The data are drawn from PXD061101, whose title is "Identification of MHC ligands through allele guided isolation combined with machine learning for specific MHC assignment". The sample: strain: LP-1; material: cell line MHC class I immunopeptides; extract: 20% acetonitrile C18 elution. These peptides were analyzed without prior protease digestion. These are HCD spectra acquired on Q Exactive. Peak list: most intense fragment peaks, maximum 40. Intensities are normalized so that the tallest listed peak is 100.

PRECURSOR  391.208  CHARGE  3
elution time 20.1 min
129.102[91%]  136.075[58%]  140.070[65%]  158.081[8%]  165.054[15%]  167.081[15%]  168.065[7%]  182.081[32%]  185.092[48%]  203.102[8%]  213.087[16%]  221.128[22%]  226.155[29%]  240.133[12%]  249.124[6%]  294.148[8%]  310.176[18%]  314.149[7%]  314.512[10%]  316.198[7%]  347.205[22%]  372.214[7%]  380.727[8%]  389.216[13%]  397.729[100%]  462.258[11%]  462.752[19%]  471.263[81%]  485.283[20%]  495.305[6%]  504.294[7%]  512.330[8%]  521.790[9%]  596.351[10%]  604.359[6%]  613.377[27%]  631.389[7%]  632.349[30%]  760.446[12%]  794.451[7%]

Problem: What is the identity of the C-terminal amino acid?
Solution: Tyrosine, written Y.

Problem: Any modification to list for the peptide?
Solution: No, nothing to report.

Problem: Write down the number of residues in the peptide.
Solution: Residue count: 9.

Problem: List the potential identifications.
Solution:
#1 ETFTRVQKY (0.99)

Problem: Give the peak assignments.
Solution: 397.729 -> y6 2+, 471.263 -> y7 2+, 136.075 -> imm Y, 182.081 -> y1, 347.205 -> y5 2+, 221.128 -> internal TF-CO, 485.283 -> internal TRVQ, 462.752 -> y7-NH3 2+, 310.176 -> y2, 213.087 -> b2-H2O, 389.216 -> y6-NH3 2+, 462.258 -> y7-H2O 2+, 314.512 -> y7 3+, 521.790 -> y8 2+, 512.330 -> internal RVQK, 203.102 -> a2, 794.451 -> y6, 504.294 -> internal FTRV, 249.124 -> internal TF